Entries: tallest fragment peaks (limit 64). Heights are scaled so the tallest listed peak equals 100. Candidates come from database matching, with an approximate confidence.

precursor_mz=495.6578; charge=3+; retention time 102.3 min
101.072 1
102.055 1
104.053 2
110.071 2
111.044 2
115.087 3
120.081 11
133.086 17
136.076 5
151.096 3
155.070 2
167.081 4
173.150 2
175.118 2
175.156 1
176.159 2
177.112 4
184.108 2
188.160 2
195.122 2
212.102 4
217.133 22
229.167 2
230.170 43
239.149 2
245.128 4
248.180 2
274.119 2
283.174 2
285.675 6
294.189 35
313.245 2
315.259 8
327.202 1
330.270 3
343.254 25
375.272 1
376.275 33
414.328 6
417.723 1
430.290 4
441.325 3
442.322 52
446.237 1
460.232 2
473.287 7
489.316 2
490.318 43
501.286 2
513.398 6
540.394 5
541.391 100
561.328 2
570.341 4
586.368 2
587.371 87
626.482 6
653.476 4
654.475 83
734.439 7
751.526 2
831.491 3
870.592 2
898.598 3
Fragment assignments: b3 541.391, y3 587.371, b4 654.475, b2 442.322, y2 490.318, intact tag 230.170, y3^2 294.189, y1 376.275, b1 343.254, PF-28 internal 217.133, Imm-F 120.081, a1 315.259, y2-17 473.287, y4 734.439, y3-17^2 285.675, a3 513.398, a4 626.482, a2 414.328, PF internal 245.128, PN internal 212.102, y3-17 570.341, y5 831.491, b6 898.598, b5 751.526, PN-28 internal 184.108
Call: [TMT6plex]-LVVLPFPNK[TMT6plex], near certain, 99%
Modifications: a TMT 6/10/11-plex tag on the N-terminus and a TMT 6/10/11-plex tag on K9 | Formula: C67[13C]8H123N13[15N]2O15 | Calculated mass: 1483.9532 Da | Precursor error: -1.1 ppm | Share of listed intensity explained: 85% | Backbone bonds with an ion: 8 of 8 | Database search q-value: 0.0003 | Observed mass: 1483.952 Da | Order taken from the database: none

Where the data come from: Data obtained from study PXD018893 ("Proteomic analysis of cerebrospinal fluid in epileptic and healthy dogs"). Material from Canis lupus familiaris was analysed. Cerebrospinal fluid proteomes of healthy dogs, dogs with idiopathic epilepsy with or without antiepileptic medication, and dogs with seizures due to structural brain abnormalities were compared. Individual samples were TMT-labelled and multiplexed with a pooled internal standard. Recorded for this sample: material: cerebrospinal fluid. Peptides were produced with trypsin as the protease. Instrument used: Q Exactive Plus.